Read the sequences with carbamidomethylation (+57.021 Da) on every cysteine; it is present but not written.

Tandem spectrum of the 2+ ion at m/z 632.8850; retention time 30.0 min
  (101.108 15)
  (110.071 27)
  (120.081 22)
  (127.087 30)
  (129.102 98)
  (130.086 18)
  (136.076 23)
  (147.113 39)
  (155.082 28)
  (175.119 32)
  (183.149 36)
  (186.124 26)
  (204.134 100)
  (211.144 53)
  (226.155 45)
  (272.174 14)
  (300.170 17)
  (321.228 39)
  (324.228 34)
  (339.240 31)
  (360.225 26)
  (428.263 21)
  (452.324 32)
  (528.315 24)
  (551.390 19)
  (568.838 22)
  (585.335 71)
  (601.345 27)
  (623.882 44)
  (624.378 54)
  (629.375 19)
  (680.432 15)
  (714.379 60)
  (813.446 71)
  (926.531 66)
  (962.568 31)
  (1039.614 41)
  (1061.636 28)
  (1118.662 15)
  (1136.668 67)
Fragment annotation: 204.134 y2; 129.102 y1-H2O; 813.446 y9; 585.335 y7; 1136.668 y12; 926.531 y10; 714.379 y8; 624.378 prec-H2O^2 M+1; 211.144 internal-PL; 226.155 b2; 623.882 prec-H2O^2; 1039.614 y11; 321.228 b3-H2O; 147.113 y1; 183.149 internal-PL-CO; 324.228 internal-PLL; 452.324 b4; 339.240 b3; 962.568 b10; 127.087 internal-GP-CO; 1061.636 b11; 155.082 internal-GP; 186.124 y2-H2O; 360.225 y4; 528.315 y6; 568.838 y12^2; 551.390 b5; 130.086 y1-NH3; 101.108 a1; 680.432 b6; 1118.662 b12
Peptide candidates:
- KPLLVEGPAGVGK - confident, 99%
Modifications: none | Chemical formula: C58H101N15O16 | Calculated monoisotopic mass: 1263.7551 Da | Precursor mass error: +0.3 ppm | Bond coverage: 11 of 12 | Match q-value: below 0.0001 | Protein: AAA+ ATPase domain-containing protein (FRAAL1932, Q0RPF1) | Protein positions: 49-61 | Species: Frankia alni | Measured neutral mass: 1263.755 Da | Residues the ladder does not order: P8-A9

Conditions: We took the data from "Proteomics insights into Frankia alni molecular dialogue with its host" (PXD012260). Taxon: Frankia alni ACN14a. Sample details: strain: ACN14a. Protease: trypsin. Instrument of acquisition: Q Exactive.